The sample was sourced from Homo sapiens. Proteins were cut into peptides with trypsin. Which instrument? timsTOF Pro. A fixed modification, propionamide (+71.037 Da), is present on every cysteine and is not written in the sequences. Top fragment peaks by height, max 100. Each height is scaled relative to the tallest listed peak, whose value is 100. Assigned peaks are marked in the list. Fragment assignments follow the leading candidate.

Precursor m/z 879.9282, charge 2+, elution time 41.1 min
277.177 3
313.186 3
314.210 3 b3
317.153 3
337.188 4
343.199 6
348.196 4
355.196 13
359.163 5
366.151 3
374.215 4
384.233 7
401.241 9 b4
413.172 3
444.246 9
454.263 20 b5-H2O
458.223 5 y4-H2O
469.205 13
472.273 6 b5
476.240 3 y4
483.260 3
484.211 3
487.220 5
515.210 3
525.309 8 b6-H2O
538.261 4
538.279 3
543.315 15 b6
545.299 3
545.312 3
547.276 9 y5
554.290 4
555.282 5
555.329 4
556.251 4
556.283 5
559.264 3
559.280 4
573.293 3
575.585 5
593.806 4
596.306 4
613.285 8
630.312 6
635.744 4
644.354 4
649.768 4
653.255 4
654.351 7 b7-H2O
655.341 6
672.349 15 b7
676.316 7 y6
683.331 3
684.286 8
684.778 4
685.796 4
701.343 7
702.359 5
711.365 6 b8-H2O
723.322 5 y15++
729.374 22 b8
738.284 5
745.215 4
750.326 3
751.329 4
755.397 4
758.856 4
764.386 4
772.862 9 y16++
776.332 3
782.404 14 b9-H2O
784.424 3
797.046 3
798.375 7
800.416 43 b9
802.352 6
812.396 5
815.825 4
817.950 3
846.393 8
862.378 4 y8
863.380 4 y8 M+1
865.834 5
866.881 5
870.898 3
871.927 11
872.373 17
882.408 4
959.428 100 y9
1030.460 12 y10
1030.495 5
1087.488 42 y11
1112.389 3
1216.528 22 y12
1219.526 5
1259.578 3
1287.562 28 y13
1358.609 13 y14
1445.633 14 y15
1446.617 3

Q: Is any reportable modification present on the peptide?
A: Modifications to report: none.

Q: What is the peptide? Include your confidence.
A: TLVSAAEGAPGEEAEAEK - 0.99

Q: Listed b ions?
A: b3, b4, b5, b6, b7, b8 and b9.